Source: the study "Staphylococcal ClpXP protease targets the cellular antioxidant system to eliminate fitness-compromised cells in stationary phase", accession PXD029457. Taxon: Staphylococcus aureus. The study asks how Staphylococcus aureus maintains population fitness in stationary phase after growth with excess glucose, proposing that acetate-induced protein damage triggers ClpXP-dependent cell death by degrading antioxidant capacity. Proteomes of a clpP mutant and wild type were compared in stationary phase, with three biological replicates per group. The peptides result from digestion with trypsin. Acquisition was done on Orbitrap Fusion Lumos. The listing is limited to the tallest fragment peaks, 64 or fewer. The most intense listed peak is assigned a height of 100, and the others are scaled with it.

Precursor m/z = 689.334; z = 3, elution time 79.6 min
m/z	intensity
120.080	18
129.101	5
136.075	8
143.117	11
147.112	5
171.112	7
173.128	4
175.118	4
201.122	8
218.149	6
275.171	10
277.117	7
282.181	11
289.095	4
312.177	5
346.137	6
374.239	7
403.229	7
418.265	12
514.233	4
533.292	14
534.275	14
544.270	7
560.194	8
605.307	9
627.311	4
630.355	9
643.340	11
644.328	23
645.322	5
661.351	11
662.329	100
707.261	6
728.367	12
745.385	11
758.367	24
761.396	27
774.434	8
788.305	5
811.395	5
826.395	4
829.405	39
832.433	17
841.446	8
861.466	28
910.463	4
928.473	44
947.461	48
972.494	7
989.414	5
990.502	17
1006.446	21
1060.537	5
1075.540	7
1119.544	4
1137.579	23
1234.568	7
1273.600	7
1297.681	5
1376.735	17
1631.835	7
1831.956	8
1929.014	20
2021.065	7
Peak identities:
147.112 → y1
218.149 → y2
275.171 → y3
374.239 → y4
534.275 → y5
605.307 → y6
662.329 → y7
761.396 → y8
832.433 → y9
947.461 → y10
1060.537 → y11
201.122 → b2
1006.446 → b9
1119.544 → b10
1234.568 → b11
129.101 → y1-18
282.181 → b3-18
989.414 → b9-17
173.128 → a2
143.117 → internal AV-28
171.112 → internal AV
289.095 → internal GAC[Carbamidomethyl]
120.080 → imm(F)
Call: ISVFSENNDIDAVGAC[Carbamidomethyl]VGAK 0.99
Calculated monoisotopic mass: 2064.9786 Da; Cleavages seen: 12 of 19; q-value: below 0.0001; Neutral mass: 2064.980 Da; Residues whose order the peaks leave open: I1-S2, V3-D9